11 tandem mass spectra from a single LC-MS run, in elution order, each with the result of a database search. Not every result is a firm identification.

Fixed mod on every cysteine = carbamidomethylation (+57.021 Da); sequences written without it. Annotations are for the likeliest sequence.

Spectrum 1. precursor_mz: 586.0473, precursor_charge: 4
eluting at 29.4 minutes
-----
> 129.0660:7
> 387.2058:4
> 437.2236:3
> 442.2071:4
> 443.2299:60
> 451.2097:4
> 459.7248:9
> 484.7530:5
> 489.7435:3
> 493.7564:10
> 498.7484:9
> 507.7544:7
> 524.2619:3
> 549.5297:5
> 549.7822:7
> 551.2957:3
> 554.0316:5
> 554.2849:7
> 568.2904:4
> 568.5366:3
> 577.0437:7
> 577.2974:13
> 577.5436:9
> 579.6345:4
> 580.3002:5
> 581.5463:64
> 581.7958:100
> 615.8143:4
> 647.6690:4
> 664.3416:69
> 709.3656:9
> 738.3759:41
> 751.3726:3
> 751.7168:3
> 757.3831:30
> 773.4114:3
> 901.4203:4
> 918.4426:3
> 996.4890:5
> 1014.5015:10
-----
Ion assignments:
- y7, 773.4114
- y7 2+, 387.2058
- y10 2+, 551.2957
- y11 2+, 615.8143
- y12 2+, 664.3416
- y12 3+, 443.2299
- y17 3+, 647.6690
- y19 3+, 709.3656
- y20 3+, 738.3759
- y20 4+, 554.0316
- y21 3+, 757.3831
- y21 4+, 568.2904
- b2, 129.0660
- b9, 901.4203
- b9 2+, 451.2097
- b10, 1014.5015
- b10 2+, 507.7544
- b9-H2O 2+, 442.2071
- b10-H2O, 996.4890
- b10-H2O 2+, 498.7484
- precursor-H2O 4+, 581.5463
- precursor-NH3 4+, 581.7958
- y20 4+ isotope, 554.2849
- y21 4+ isotope, 568.5366
Candidates: {"AGSGQLHYSIPEEAKHGTFVGR": "90%"}
Elemental formula: C103H157N31O32; Mass error: -0.4 ppm; Neutral mass: 2340.160 Da

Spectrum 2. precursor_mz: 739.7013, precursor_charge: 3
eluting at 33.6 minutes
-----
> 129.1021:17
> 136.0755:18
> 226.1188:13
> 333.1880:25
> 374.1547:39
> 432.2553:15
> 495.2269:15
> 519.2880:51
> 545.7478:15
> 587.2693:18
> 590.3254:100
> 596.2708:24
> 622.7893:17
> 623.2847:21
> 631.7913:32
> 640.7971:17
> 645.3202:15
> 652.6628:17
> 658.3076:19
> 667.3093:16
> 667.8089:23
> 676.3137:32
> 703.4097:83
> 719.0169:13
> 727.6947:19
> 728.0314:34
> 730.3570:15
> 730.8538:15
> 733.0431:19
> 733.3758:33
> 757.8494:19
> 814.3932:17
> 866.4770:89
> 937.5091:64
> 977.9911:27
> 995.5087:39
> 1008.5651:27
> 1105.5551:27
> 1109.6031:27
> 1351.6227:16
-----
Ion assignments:
- y3, 333.1880
- y4, 432.2553
- y5, 519.2880
- y6, 590.3254
- y7, 703.4097
- y8, 866.4770
- y9, 937.5091
- y11, 1109.6031
- b13 2+, 640.7971
- b14, 1351.6227
- b14 2+, 676.3137
- b15 2+, 757.8494
- b16 2+, 814.3932
- b10-H2O 2+, 495.2269
- b11-H2O 2+, 545.7478
- b12-H2O 2+, 596.2708
- b13-H2O 2+, 631.7913
- b14-H2O 2+, 667.3093
- b14-NH3 2+, 667.8089
- immonium Y, 136.0755
Candidates: {"GEGYRGTANTTTAAYLASVGTR": "90%"}
Elemental formula: C93H149N29O34; Mass error: -0.0 ppm; Neutral mass: 2216.082 Da

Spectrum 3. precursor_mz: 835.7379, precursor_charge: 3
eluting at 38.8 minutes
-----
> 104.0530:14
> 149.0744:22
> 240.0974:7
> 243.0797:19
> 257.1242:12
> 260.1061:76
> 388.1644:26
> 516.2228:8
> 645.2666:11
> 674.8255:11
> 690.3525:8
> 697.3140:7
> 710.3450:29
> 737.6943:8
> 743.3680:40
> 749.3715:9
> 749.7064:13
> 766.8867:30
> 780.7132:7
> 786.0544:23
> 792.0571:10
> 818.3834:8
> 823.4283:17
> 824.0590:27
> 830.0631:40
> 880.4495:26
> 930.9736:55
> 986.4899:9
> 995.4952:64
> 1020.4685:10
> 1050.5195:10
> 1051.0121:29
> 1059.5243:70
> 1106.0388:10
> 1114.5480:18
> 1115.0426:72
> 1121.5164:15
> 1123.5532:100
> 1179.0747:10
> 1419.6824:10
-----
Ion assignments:
- y6, 690.3525
- y9, 1020.4685
- y10, 1121.5164
- y12 2+, 674.8255
- y13, 1419.6824
- y13 2+, 710.3450
- y14 2+, 766.8867
- y15 2+, 823.4283
- y16 2+, 880.4495
- y17 2+, 930.9736
- y18 2+, 995.4952
- y19 2+, 1059.5243
- y20 2+, 1123.5532
- y20 3+, 749.3715
- y21 3+, 792.0571
- b2, 260.1061
- b3, 388.1644
- b4, 516.2228
- b5, 645.2666
- y18-H2O 2+, 986.4899
- y19-H2O 2+, 1050.5195
- y19-NH3 2+, 1051.0121
- y20-H2O 2+, 1114.5480
- y20-NH3 2+, 1115.0426
- y21-NH3 2+, 1179.0747
- b2-NH3, 243.0797
- precursor-NH3 3+, 830.0631
- internal QQ, 257.1242
- immonium M, 104.0530
- y20 3+ isotope, 749.7064
Candidates: {"MQQQETNLLANLTTNDARDNSK": "99%"}
Elemental formula: C100H169N33O40S; Mass error: -0.3 ppm; Neutral mass: 2504.192 Da

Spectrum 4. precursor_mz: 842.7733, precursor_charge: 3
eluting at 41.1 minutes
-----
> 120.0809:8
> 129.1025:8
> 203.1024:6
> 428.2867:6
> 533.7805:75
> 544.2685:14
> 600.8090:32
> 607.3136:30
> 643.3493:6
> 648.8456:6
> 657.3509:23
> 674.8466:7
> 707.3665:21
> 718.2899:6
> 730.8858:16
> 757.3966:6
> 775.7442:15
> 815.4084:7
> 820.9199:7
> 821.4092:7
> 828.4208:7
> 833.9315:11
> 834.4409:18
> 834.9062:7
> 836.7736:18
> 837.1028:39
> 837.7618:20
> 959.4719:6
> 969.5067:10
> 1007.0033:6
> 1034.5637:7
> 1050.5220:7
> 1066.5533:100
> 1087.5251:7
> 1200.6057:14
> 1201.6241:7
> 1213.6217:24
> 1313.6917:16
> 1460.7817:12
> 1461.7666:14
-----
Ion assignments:
- y4, 428.2867
- y9, 969.5067
- y10, 1066.5533
- y10 2+, 533.7805
- y11, 1213.6217
- y11 2+, 607.3136
- b2, 203.1024
- b6, 718.2899
- b8, 959.4719
- b9, 1087.5251
- b9 2+, 544.2685
- b10, 1200.6057
- b10 2+, 600.8090
- b11, 1313.6917
- b11 2+, 657.3509
- b12 2+, 730.8858
- y1-H2O, 129.1025
- precursor-H2O 3+, 836.7736
- precursor-NH3 3+, 837.1028
- immonium F, 120.0809
Candidates: {"TTEQEEKLQLLFPSETHSPLAK": "90%"}
Elemental formula: C112H180N28O38; Mass error: -1.3 ppm; Neutral mass: 2525.298 Da

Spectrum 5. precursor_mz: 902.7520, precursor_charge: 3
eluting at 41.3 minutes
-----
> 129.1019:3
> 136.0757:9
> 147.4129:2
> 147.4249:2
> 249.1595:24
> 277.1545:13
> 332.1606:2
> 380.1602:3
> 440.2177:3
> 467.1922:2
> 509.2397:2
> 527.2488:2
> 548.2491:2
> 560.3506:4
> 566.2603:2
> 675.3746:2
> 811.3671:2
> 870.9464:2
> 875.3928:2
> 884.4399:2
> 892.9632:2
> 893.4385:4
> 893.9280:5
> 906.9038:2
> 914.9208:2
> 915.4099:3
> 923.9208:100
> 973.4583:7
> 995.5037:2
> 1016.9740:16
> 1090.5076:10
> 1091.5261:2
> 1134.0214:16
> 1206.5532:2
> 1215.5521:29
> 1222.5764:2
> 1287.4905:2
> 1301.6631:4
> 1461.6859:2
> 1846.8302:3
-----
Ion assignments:
- y5, 560.3506
- y6, 675.3746
- y9, 1091.5261
- y11, 1301.6631
- y12, 1461.6859
- y13 2+, 811.3671
- y14 2+, 875.3928
- y15, 1846.8302
- y15 2+, 923.9208
- y16 2+, 973.4583
- y17 2+, 1016.9740
- y18 2+, 1090.5076
- y19 2+, 1134.0214
- y20 2+, 1215.5521
- b2, 277.1545
- b3, 440.2177
- b4, 527.2488
- y1-H2O, 129.1019
- y15-H2O 2+, 914.9208
- y15-NH3 2+, 915.4099
- y20-H2O 2+, 1206.5532
- b4-H2O, 509.2397
- a2, 249.1595
- immonium Y, 136.0757
Candidates: {"YIYSFSVPQCCPLCQQDLGSRK": "99%"}
Elemental formula: C117H180N32O36S3; Mass error: -2.2 ppm; Neutral mass: 2705.234 Da

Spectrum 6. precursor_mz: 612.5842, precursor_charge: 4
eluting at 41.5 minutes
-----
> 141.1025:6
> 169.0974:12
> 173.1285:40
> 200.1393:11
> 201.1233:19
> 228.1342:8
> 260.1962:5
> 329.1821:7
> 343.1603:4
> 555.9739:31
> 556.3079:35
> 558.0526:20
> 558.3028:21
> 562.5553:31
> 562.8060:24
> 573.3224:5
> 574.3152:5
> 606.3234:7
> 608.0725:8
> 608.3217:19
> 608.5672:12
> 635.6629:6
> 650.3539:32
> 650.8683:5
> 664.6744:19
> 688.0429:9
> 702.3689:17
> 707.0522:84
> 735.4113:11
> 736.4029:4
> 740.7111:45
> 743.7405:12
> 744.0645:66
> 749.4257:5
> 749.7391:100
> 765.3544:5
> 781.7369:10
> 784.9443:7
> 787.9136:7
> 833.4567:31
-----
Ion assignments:
- y15 3+, 574.3152
- y18 3+, 688.0429
- y19 3+, 707.0522
- y20 3+, 749.7391
- y20 4+, 562.5553
- b2, 201.1233
- b3, 329.1821
- a2, 173.1285
- precursor-NH3 4+, 608.3217
- internal AP-CO, 141.1025
- internal AP, 169.0974
- y20 4+ isotope, 562.8060
- precursor-NH3 4+ isotope, 608.5672
Candidates: {"SIQGLLDVNHAPVARSQEPIFR": "60%"}
Neutral mass: 2446.308 Da

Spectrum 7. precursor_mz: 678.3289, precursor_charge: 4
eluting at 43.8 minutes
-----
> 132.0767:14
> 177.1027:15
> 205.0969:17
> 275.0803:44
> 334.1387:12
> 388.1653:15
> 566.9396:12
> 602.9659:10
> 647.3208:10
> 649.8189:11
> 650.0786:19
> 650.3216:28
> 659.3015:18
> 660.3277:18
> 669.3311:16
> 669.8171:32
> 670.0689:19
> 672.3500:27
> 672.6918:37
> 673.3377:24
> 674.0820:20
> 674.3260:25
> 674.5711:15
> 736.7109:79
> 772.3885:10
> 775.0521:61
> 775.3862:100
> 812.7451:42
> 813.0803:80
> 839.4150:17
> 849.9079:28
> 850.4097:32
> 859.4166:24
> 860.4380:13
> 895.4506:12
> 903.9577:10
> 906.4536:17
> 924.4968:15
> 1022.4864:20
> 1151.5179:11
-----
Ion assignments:
- y14 2+, 849.9079
- y14 3+, 566.9396
- y15 2+, 906.4536
- y18 3+, 736.7109
- y19 3+, 775.0521
- y20 3+, 812.7451
- y21 4+, 649.8189
- b2, 275.0803
- b3, 388.1653
- precursor-NH3 4+, 674.0820
- internal PICKC, 659.3015
- y19 3+ isotope, 775.3862
- y20 3+ isotope, 813.0803
- y14 2+ isotope, 850.4097
Candidates: {"NCIDPWILPHGTCPICKCDILK": "60%"}
Neutral mass: 2709.286 Da

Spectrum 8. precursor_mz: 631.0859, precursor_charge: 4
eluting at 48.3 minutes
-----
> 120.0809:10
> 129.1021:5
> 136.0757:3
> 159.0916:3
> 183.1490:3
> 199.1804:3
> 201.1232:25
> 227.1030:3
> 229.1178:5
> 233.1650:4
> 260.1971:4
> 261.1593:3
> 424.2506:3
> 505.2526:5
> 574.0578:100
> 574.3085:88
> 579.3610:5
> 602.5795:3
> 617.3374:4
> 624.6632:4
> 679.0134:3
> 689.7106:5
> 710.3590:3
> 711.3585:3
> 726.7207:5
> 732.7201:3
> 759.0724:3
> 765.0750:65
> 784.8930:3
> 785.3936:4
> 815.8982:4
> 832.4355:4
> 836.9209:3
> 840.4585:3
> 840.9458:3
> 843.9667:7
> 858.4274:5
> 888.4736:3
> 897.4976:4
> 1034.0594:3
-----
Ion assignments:
- y2, 260.1971
- y16 2+, 897.4976
- y18 2+, 1034.0594
- y18 3+, 689.7106
- y19 3+, 732.7201
- y20 3+, 765.0750
- y20 4+, 574.0578
- b2, 229.1178
- y1-H2O, 129.1021
- a2, 201.1232
- y20 4+ isotope, 574.3085
Candidates: {"DLPECISLVHVVVLKEGDEEIK": "60%"}
Neutral mass: 2520.314 Da

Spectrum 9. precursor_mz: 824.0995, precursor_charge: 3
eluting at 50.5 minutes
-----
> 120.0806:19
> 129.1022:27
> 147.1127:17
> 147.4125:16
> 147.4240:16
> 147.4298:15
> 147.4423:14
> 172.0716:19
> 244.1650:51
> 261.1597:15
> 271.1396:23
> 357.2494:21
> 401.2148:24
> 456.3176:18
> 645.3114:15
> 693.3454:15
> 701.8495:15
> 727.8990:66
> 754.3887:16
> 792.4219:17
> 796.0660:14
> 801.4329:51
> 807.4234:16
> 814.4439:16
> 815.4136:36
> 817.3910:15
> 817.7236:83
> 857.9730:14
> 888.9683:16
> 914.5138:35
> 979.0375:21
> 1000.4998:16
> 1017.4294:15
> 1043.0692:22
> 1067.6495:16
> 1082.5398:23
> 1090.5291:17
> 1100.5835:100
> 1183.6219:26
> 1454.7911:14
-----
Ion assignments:
- y1, 147.1127
- y2, 244.1650
- y13, 1454.7911
- y13 2+, 727.8990
- y14 2+, 801.4329
- y15 2+, 857.9730
- y16 2+, 914.5138
- y17 2+, 979.0375
- y18 2+, 1043.0692
- y19 2+, 1100.5835
- b2, 172.0716
- b3, 271.1396
- y1-H2O, 129.1022
- y14-H2O 2+, 792.4219
- internal IF, 261.1597
- immonium F, 120.0806
Candidates: {"NGVDQEIIFPPIKTDVITMDPK": "90%"}
Elemental formula: C111H180N26O35S; Mass error: -2.4 ppm; Neutral mass: 2469.277 Da

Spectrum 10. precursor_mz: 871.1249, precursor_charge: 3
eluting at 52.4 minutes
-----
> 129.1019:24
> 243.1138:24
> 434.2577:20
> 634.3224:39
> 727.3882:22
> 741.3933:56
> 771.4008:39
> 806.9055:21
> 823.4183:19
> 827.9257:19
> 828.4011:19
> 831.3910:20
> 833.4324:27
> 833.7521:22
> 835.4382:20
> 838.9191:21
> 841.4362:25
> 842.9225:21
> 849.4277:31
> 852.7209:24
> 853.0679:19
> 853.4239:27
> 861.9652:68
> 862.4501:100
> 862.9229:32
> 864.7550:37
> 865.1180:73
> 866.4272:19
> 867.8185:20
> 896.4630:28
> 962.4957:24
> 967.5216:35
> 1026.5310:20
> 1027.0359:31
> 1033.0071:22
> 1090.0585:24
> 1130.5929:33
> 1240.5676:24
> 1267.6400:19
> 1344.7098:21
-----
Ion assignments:
- y4, 434.2577
- y8, 967.5216
- y9, 1130.5929
- y10, 1267.6400
- y10 2+, 634.3224
- y12 2+, 727.3882
- y16 2+, 962.4957
- y17 2+, 1026.5310
- y19 3+, 771.4008
- b12, 1344.7098
- b13 2+, 741.3933
- b15 2+, 896.4630
- b17 2+, 1033.0071
- y1-H2O, 129.1019
- precursor-H2O 3+, 865.1180
- y17 2+ isotope, 1027.0359
Candidates: {"LGEFLQKDNISVHYFCLILSSK": "90%"}
Elemental formula: C120H187N29O34S; Mass error: +0.5 ppm; Neutral mass: 2610.353 Da

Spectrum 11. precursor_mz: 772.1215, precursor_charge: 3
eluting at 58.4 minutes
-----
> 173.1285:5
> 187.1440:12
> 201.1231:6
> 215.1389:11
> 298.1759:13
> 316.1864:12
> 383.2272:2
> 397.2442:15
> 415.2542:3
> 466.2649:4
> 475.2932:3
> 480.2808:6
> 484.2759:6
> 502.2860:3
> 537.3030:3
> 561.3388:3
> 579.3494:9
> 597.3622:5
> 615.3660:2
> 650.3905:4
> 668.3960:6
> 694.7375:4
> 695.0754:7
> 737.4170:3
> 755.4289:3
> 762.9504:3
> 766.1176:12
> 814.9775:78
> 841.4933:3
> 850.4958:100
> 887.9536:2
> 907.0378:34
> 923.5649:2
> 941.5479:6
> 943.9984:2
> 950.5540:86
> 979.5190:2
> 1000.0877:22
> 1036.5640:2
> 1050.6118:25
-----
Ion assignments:
- y15 2+, 814.9775
- y16 2+, 850.4958
- y17 2+, 907.0378
- y18 2+, 950.5540
- y19 2+, 1000.0877
- y20 2+, 1050.6118
- b2, 215.1389
- b3, 316.1864
- b4, 415.2542
- b5, 502.2860
- b6, 615.3660
- y14-NH3 2+, 762.9504
- y16-H2O 2+, 841.4933
- y18-H2O 2+, 941.5479
- b3-H2O, 298.1759
- b4-H2O, 397.2442
- b5-H2O, 484.2759
- b6-H2O, 597.3622
- b7-H2O, 668.3960
- b8-H2O, 755.4289
- b11-H2O, 1036.5640
- a2, 187.1440
- precursor-H2O 3+, 766.1176
- internal TV-CO, 173.1285
- internal TV, 201.1231
Candidates: {"TLTVSLASPPSAVIGRYLLSIR": "90%"}
Elemental formula: C105H180N28O30; Mass error: +0.3 ppm; Neutral mass: 2313.343 Da

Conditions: Recorded for this sample: run type: standard. Fragmented by HCD. Sample: chemically synthesised peptides.